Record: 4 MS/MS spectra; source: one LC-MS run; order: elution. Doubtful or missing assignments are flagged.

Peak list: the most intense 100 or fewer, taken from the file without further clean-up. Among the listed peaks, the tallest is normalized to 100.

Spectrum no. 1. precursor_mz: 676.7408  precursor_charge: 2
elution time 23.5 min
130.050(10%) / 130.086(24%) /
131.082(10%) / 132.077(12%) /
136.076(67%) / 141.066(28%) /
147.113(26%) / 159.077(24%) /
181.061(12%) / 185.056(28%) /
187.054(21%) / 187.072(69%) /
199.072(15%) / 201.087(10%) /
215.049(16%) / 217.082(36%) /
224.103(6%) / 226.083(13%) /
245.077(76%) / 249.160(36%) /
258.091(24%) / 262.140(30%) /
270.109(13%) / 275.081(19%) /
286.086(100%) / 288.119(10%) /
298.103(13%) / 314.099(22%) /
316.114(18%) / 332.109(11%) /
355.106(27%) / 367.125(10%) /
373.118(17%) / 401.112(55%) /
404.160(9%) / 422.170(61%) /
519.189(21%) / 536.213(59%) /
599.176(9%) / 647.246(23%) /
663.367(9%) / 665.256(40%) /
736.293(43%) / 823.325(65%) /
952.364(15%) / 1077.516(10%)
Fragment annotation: y1 = 147.113, y2 = 262.140, y3 = 422.170, y4 = 536.213, y5 = 665.256, y6 = 736.293, y7 = 823.325, y8 = 952.364, b2 = 215.049, b3 = 286.086, b4 = 401.112, y1-NH3 = 130.086, y3-H2O = 404.160, y4-NH3 = 519.189, y5-H2O = 647.246, b6-H2O = 599.176, a2 = 187.054, a3 = 258.091, a4 = 373.118, int(SA-CO) = 131.082, int(SA-H2O) = 141.066, int(SA) = 159.077, int(AD) = 187.072, int(ES-H2O) = 199.072, int(AE) = 201.087, int(ES) = 217.082, int(DE) = 245.077, int(ESA-H2O) = 270.109, int(NC[+57.0215]) = 275.081, int(ESA) = 288.119, int(ADE-H2O) = 298.103, int(DES-H2O) = 314.099, int(ADE) = 316.114, int(DES) = 332.109
Match: C[+39.9949]AADESAENC[+57.0215]DK, 75%
Neutral mass: 1351.467 Da

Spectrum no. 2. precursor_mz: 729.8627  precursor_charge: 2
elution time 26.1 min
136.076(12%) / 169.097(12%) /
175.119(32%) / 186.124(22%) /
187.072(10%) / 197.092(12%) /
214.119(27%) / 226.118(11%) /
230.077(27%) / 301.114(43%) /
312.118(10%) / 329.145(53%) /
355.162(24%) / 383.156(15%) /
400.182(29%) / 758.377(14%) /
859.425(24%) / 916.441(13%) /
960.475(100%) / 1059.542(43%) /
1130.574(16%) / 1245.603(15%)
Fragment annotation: y1 = 175.119, y7 = 758.377, y8 = 859.425, y9 = 960.475, y10 = 1059.542, y11 = 1130.574, y12 = 1245.603, b2 = 214.119, b3 = 329.145, b4 = 400.182, b2-NH3 = 197.092, b3-NH3 = 312.118, b4-NH3 = 383.156, a2 = 186.124, int(DA) = 187.072, int(ND) = 230.077, int(NDA) = 301.114, int(TD[-18.0106]GV) = 355.162
Match: VNDAVTTD[-18.0106]GVQTTR, 40%; VNDAVTTDGVQT[-18.0106]TR, 25%; VNDAVTTDGVQTT[-18.0106]R, 25%
The peaks do not settle the modification site.
Neutral mass: 1457.711 Da

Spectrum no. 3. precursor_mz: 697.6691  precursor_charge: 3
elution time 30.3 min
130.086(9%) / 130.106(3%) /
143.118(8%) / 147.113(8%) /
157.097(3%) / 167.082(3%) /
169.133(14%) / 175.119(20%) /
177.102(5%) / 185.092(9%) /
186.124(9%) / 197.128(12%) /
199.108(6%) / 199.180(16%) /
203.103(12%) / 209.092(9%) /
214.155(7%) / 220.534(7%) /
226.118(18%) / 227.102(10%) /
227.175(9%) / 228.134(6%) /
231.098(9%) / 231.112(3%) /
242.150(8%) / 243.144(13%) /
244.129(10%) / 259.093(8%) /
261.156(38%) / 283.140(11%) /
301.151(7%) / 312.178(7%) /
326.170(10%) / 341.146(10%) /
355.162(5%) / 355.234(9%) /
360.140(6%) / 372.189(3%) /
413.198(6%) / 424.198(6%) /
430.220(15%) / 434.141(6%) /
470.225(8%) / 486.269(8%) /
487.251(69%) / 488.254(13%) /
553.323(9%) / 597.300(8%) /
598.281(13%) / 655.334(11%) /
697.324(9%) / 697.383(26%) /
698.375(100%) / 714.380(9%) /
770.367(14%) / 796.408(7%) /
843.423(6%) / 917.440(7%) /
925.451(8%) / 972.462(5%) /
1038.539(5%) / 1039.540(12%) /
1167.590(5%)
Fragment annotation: y1 = 147.113, y2 = 261.156, y4 = 487.251, y4++ = 244.129, y6 = 714.380, y7 = 843.423, y8 = 972.462, b3 = 301.151, b8 = 770.367, b9 = 917.440, y1-NH3 = 130.086, y2-H2O = 243.144, y3-H2O = 372.189, y4-NH3 = 470.225, y5-NH3 = 598.281, b3-H2O = 283.140, int(PVE) = 326.170, int(PQ[+0.9840]N) = 341.146, int(QPQ[+0.9840]) = 355.162, int(TEE) = 360.140, y4 iso1 = 488.254
Match: DGKPVESGFTTEEVQPQ[+0.9840]NK, 65%; DGKPVESGFTTEEVQPQN[+0.9840]K, 30%
The peaks do not settle the modification site.
Neutral mass: 2089.985 Da

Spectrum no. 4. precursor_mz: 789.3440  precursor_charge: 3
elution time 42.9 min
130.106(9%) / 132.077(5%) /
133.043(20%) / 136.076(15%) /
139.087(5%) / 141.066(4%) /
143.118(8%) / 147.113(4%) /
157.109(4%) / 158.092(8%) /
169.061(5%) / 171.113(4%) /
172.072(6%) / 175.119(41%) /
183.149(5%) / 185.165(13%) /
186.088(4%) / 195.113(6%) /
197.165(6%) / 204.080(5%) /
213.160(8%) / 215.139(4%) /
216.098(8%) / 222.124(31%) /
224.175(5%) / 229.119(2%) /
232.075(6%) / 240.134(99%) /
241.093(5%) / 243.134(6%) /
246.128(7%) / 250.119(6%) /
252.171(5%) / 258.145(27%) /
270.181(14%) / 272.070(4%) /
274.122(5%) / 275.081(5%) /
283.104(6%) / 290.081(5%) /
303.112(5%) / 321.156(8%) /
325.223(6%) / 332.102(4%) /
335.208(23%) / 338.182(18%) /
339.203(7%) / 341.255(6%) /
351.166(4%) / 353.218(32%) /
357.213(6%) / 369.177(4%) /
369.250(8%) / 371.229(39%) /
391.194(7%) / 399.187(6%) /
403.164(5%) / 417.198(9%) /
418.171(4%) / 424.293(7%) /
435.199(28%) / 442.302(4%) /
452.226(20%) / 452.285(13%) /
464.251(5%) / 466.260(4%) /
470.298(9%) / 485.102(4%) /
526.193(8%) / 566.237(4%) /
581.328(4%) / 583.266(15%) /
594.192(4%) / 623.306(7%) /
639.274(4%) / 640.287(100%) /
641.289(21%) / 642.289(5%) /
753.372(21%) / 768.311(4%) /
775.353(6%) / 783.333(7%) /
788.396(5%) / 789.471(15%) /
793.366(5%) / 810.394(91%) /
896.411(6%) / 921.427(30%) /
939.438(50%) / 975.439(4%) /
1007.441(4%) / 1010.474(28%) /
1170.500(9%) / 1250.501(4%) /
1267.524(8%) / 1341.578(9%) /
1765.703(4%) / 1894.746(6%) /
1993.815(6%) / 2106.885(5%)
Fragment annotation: y1 = 175.119, y2 = 338.182, y3 = 452.226, y4 = 583.266, y5 = 640.287, y6 = 753.372, y7 = 810.394, y8 = 939.438, y9 = 1010.474, y10 = 1170.500, y12 = 1341.578, b2 = 258.145, b3 = 371.229, b4 = 470.298, b6 = 783.333, b7 = 896.411, y1-H2O = 157.109, y1-NH3 = 158.092, y2-NH3 = 321.156, y3-NH3 = 435.199, y4-NH3 = 566.237, y7-NH3 = 793.366, y8-H2O = 921.427, y11-NH3 = 1267.524, b2-H2O = 240.134, b3-H2O = 353.218, b4-H2O = 452.285, b8-H2O = 1007.441, a4 = 442.302, int(GL-CO) = 143.118, int(GL) = 171.113, int(GN) = 172.072, int(LV-CO) = 185.165, int(C[+57.0215]A-CO) = 204.080, int(LV) = 213.160, int(LE-CO) = 215.139, int(C[+57.0215]A) = 232.075, int(LE) = 243.134, int(C[+57.0215]L-CO) = 246.128, int(C[+57.0215]L) = 274.122, int(NC[+57.0215]) = 275.081, int(GMN) = 303.112, int(GNC[+57.0215]) = 332.102, int(KLV) = 341.255, int(C[+57.0215]LE) = 403.164, int(LVE[+23.9581]C[+57.0215]) = 526.193, imm. C(cam) = 133.043, imm. Y = 136.076, y5 iso1 = 641.289, y5 iso2 = 642.289
Match: EKLVEC[+57.0215]LEGNC[+57.0215]AEGLGMNYR plus an aluminium ion in place of three protons (+23.958 Da), site not determined, 90%
Neutral mass: 2365.010 Da

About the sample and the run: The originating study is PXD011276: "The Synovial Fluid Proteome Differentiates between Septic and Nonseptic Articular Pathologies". The sample analysed here came from Equus caballus. Sample conditions: material: synovial fluid; health: osteochondrosis; extract: ProteoMiner low-abundance protein enrichment, on-bead tryptic digest. The peptides come from proteins digested with trypsin. Spectra from Q Exactive.